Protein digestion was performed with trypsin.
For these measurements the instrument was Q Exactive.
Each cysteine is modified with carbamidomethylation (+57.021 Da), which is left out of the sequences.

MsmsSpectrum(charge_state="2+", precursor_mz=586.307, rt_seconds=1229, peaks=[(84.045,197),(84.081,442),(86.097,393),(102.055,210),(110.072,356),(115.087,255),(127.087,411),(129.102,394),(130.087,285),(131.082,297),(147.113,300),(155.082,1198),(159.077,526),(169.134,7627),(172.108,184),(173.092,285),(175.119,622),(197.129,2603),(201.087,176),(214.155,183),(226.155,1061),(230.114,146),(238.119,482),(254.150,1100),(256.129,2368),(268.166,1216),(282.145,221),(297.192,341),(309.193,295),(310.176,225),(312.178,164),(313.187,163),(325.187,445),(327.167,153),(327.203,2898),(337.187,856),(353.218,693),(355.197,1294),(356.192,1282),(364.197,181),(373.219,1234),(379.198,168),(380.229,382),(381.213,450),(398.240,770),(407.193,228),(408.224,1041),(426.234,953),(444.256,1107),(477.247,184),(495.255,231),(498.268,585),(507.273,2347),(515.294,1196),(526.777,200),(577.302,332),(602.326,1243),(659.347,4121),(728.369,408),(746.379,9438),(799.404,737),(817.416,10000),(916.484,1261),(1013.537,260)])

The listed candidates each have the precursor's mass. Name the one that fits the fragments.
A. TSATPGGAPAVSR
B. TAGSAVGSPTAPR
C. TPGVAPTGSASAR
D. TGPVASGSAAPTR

Candidate D: TGPVASGSAAPTR. Matched fragment ions of the b and y series: 1 for A, 5 for B, 7 for C and 15 for D.

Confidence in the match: 99%
Peak annotations:
| m/z | ion |
|---|---|
| 127.09 | internal-GP-CO |
| 131.08 | a2 |
| 155.08 | internal-GP |
| 159.08 | b2 |
| 169.13 | internal-PV-CO |
| 175.12 | y1 |
| 197.13 | internal-PV |
| 230.11 | internal-SAA |
| 238.12 | b3-H2O |
| 254.15 | internal-GPV |
| 256.13 | b3 |
| 268.17 | internal-PVA |
| 325.19 | internal-GPVA |
| 327.17 | internal-SAAP |
| 327.20 | a4 |
| 337.19 | b4-H2O |
| 355.20 | b4 |
| 356.19 | y3-NH3 |
| 373.22 | y3 |
| 398.24 | a5 |
| 408.22 | b5-H2O |
| 426.23 | b5 |
| 444.26 | y4 |
| 495.26 | b6-H2O |
| 498.27 | y5-NH3 |
| 507.27 | y11(2+) |
| 515.29 | y5 |
| 526.78 | y12-H2O(2+) |
| 577.30 | precursor-H2O(2+) |
| 602.33 | y6 |
| 659.35 | y7 |
| 746.38 | y8 |
| 817.42 | y9 |
| 916.48 | y10 |
| 1013.54 | y11 |